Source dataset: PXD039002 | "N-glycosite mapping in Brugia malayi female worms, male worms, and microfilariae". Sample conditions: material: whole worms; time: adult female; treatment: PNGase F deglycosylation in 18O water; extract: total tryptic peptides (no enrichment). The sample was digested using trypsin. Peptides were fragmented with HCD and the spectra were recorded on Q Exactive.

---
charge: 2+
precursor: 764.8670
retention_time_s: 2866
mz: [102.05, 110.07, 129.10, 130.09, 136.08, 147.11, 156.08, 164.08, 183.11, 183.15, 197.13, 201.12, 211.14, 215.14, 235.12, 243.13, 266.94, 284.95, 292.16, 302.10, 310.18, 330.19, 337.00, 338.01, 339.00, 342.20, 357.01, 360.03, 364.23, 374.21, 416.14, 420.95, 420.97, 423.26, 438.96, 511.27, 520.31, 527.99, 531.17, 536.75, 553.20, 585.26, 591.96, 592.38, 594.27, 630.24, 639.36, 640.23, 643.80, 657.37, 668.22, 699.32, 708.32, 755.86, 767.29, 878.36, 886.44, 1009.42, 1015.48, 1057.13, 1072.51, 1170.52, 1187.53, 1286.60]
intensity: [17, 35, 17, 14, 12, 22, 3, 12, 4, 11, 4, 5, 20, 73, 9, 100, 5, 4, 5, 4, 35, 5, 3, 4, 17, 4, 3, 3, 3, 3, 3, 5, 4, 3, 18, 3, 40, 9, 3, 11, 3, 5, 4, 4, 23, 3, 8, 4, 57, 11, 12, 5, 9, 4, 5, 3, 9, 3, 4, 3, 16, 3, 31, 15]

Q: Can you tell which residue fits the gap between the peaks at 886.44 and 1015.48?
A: Peak-to-peak difference 129.04; matches glutamate (E), residue mass 129.04.

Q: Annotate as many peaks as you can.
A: {"immonium E": 102.05, "immonium H": 110.07, "y1-H2O": 129.10, "y1-NH3": 130.09, "immonium Y": 136.08, "y1": 147.11, "internal PL-CO": 183.15, "internal PL": 211.14, "a2": 215.14, "internal HP": 235.12, "b2": 243.13, "y2-H2O": 292.16, "internal N(deam)GE": 302.10, "y2": 310.18, "b3": 342.20, "internal PLY": 374.21, "internal N(deam)GEN": 416.14, "y3": 423.26, "internal HPLY": 511.27, "y4": 520.31, "y9++": 536.75, "y10-H2O++": 585.26, "y10++": 594.27, "y11++": 643.80, "y5": 657.37, "y12-H2O++": 699.32, "y12++": 708.32, "precursor-H2O++": 755.86, "y7": 886.44, "b9": 1009.42, "y8": 1015.48, "y9": 1072.51, "y10": 1187.53, "y11": 1286.60}

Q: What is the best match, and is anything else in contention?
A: {"LEVN(deam)GENDHPLYK": "99%"}

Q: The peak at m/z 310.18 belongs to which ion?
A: At m/z 310.18 the ion is y2, which denotes the last 2 residues (YK), charge 1+.

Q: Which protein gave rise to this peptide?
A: Cuticular glutathione peroxidase (P67877), residues 141 to 153 (shared; other genes: 1).

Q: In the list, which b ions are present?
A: b2, b3 and b9.

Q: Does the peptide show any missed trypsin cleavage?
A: It has none.